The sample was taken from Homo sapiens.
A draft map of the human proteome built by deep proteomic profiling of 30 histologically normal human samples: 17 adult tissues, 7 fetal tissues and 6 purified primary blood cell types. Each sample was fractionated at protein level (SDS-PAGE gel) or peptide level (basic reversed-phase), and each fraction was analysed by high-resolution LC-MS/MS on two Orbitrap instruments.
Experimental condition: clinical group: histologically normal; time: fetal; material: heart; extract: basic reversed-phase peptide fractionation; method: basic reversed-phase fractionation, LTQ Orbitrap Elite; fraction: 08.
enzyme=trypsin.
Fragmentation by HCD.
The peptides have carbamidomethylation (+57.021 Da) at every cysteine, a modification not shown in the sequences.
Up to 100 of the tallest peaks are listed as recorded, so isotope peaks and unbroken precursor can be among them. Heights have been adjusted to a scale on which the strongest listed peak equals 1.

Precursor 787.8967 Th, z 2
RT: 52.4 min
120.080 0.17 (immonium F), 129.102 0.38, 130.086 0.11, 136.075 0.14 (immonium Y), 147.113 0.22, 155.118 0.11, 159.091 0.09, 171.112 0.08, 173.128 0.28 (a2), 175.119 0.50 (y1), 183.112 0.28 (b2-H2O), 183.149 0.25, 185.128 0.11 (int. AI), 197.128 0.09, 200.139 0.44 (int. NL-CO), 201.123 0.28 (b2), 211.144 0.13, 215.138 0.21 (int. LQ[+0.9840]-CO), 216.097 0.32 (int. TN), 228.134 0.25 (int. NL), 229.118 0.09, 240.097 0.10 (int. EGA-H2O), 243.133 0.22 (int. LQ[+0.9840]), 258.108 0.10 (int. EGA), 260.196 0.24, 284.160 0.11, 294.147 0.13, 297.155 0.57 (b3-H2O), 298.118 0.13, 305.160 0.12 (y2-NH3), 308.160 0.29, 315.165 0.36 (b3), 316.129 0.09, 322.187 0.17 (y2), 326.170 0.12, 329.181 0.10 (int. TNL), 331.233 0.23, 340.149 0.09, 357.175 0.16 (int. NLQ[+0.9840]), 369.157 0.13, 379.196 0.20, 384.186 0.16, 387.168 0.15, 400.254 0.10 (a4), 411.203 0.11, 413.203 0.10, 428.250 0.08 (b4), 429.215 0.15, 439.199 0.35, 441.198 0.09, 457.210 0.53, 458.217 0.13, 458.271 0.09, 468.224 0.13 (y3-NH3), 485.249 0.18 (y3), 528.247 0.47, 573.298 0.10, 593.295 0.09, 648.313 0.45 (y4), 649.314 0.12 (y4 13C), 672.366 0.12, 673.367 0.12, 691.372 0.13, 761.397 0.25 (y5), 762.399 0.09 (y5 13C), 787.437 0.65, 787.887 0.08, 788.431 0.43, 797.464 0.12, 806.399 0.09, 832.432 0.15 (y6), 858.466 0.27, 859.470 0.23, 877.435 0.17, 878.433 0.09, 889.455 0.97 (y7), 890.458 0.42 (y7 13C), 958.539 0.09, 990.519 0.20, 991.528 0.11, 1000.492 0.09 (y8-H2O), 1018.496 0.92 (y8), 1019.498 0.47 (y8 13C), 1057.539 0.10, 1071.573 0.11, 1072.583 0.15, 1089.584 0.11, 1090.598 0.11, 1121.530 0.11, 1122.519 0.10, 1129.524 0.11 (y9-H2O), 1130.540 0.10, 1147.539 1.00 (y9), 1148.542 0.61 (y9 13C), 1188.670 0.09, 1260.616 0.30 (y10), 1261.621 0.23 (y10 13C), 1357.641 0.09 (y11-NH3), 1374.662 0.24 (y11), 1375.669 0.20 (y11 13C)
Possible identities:
1. VTNLQ[+0.9840]EGAIYYFR [almost certain, 99%]
Intensity explained: 55%; Protein match: Titin (TTN, Q8WZ42)